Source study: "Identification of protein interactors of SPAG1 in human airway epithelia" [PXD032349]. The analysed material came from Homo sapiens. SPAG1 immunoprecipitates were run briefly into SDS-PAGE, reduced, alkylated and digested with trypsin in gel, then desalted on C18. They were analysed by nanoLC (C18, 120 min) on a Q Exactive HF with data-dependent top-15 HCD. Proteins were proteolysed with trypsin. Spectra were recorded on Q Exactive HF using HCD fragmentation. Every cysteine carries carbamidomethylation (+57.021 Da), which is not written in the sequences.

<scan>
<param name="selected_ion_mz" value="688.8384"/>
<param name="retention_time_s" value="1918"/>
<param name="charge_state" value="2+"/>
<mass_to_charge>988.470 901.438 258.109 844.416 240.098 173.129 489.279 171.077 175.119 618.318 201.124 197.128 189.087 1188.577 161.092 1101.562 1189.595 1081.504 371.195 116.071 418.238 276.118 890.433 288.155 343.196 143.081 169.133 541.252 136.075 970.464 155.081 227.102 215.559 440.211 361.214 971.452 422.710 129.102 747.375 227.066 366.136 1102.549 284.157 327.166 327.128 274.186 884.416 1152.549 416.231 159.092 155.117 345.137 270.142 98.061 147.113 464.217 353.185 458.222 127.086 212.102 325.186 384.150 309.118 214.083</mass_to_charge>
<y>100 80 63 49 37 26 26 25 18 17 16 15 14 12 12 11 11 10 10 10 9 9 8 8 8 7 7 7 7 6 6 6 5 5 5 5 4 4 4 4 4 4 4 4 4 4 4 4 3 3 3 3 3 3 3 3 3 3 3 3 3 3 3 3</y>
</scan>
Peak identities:
- y1, 175.119
- y2, 274.186
- y3, 361.214
- y4, 418.238
- y5, 489.279
- y6, 618.318
- y7, 747.375
- y8, 844.416
- y8++, 422.710
- y9, 901.438
- y10, 988.470
- y11, 1101.562
- y12, 1188.577
- b2, 189.087
- b3, 276.118
- y9-NH3, 884.416
- y10-H2O, 970.464
- y10-NH3, 971.452
- b2-H2O, 171.077
- b3-H2O, 258.109
- b4-H2O, 371.195
- b5-H2O, 458.222
- a2, 161.092
- internal GP-CO, 127.086
- internal GP, 155.081
- internal SL-CO, 173.129
- internal SL, 201.124
- internal PE, 227.102
- internal SLS-H2O, 270.142
- internal SLS, 288.155
- internal EAGS, 345.137
Best candidate: STSLSGPEEAGSVR
Match confidence: firm
Elemental formula: C55H93N17O24
Intensity explained: 73%
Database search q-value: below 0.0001
Observed mass: 1375.662 Da
Order taken from the database: S1-T2